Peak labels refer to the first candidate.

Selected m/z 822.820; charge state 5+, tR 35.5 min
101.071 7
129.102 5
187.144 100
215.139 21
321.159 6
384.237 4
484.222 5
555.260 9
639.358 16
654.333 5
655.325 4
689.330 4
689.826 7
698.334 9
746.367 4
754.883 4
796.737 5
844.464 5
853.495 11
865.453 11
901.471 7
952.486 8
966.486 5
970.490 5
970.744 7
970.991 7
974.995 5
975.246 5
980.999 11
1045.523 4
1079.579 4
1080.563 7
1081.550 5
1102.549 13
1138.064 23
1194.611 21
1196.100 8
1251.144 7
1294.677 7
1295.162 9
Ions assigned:
m/z 321.159: y2
m/z 484.222: y3
m/z 555.260: y4
m/z 654.333: y5
m/z 952.486: y15^2
m/z 980.999: y16^2
m/z 1045.523: y17^2
m/z 1102.549: y18^2
m/z 1138.064: y19^2
m/z 1194.611: y20^2
m/z 796.737: y20^3
m/z 1251.144: y21^2
m/z 215.139: b2
m/z 853.495: b9
m/z 1079.579: b11
m/z 1294.677: b13
m/z 129.102: y1-18
m/z 187.144: a2
m/z 384.237: internal GAVR
m/z 101.071: Imm-Q
Matches: {"TIGAVRPSAPESQNNSLLANEGMYTKKELQDLVAYC(pam)K": "about even, 40%", "something else": "about even, 60%"}
Observed mass: 4109.064 Da

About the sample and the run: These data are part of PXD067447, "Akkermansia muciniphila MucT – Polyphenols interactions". Sample organism: Akkermansia muciniphila ATCC BAA-835. Proteolysis: trypsin. MS2 spectra: HCD, acquired on Orbitrap Exploris 480.